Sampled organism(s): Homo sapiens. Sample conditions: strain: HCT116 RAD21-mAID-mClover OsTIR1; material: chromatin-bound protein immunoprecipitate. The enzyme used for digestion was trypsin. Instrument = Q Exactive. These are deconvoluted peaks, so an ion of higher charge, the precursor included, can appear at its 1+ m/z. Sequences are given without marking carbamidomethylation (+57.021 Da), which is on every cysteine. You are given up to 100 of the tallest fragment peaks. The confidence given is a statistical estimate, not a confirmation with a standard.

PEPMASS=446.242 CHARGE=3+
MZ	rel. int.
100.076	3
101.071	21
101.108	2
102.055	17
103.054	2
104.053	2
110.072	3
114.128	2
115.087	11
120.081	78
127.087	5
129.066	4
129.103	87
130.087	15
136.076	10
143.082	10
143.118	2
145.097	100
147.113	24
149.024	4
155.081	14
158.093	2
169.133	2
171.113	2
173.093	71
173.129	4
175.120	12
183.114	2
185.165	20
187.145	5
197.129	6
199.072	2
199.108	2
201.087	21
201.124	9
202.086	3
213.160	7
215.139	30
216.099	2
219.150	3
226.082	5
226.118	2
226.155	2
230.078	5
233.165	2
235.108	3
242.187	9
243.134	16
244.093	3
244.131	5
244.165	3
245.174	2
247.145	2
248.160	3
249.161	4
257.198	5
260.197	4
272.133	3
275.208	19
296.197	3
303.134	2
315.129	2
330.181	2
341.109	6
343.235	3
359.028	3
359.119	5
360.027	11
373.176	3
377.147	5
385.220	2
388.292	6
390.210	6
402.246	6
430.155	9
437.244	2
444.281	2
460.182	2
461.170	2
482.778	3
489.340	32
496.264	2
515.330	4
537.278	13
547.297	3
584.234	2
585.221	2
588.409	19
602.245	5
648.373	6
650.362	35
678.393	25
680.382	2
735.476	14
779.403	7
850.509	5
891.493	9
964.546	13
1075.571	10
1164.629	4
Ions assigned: y1 at 147.113, y2 at 275.208, y3 at 388.292, y4 at 489.340, y4²⁺ at 245.174, y5 at 588.409, y6 at 735.476, y7 at 850.509, y8 at 964.546, y8²⁺ at 482.778, y9²⁺ at 547.297, y10 at 1164.629, b2 at 173.093, b3 at 244.131, b4 at 373.176, b6 at 602.245, y1-H2O at 129.103, y1-NH3 at 130.087, y2-H2O at 257.198, y9-H2O at 1075.571, b2-H2O at 155.081, b3-H2O at 226.118, b6-H2O at 584.234, b6-NH3 at 585.221, a2 at 145.097, internal AA-CO at 115.087, internal AA at 143.082, internal VT-CO at 173.129, internal VT-H2O at 183.114, internal TL-CO at 187.145, internal TL-H2O at 197.129, internal AE at 201.087, internal VT at 201.124, internal TL at 215.139, internal EN-CO at 216.099, internal FV-CO at 219.150, internal EN-H2O at 226.082, internal ND at 230.078, internal LK at 242.187, internal EN at 244.093, internal FV at 247.145, internal AEN at 315.129, internal END-H2O at 341.109, internal TLK at 343.235, internal END at 359.119, internal NDF at 377.147, internal AEND at 430.155, imm(K) at 101.108, imm(E) at 102.055, imm(F) at 120.081
Peptide candidates:
1. TAAENDFVTLKK - firm
Chemical formula: C59H97N15O20
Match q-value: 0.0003